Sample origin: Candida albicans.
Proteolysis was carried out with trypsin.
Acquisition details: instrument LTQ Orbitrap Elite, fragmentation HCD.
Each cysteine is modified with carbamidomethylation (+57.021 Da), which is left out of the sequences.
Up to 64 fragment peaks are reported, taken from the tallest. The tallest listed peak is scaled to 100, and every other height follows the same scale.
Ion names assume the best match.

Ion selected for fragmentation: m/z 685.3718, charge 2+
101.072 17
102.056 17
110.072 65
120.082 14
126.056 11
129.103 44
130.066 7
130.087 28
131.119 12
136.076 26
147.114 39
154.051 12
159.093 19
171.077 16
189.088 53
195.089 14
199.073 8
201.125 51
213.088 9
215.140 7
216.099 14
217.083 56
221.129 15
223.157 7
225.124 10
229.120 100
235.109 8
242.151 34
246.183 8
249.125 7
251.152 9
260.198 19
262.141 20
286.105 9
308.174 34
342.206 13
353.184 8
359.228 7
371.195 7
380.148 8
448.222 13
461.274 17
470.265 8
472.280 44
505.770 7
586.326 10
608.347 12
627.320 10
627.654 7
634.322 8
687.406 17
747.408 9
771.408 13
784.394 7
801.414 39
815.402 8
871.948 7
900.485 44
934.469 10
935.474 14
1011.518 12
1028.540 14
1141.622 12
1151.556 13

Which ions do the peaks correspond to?
147.114: y1, 260.198: y2, 472.280: y4, 586.326: y5, 801.414: y7, 900.485: y8, 1028.540: y9, 1141.622: y10, 229.120: b2, 342.206: b3, 470.265: b4, 129.103: y1-H2O, 130.087: y1-NH3, 784.394: y7-NH3, 1011.518: y9-NH3, 505.770: y9-H2O++, 627.320: y11-NH3++, 201.125: a2, 353.184: int ELQ-H2O, 371.195: int ELQ, 101.072: imm Q, 102.056: imm E

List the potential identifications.
VELQVNTNPDLK (99%)
Looks chimeric with: SESEYYFSQVK (2+, m/z 683.82): 217.083: b2, 246.183: y2, 461.274: y4, 608.347: y5, 771.408: y6, 934.469: y7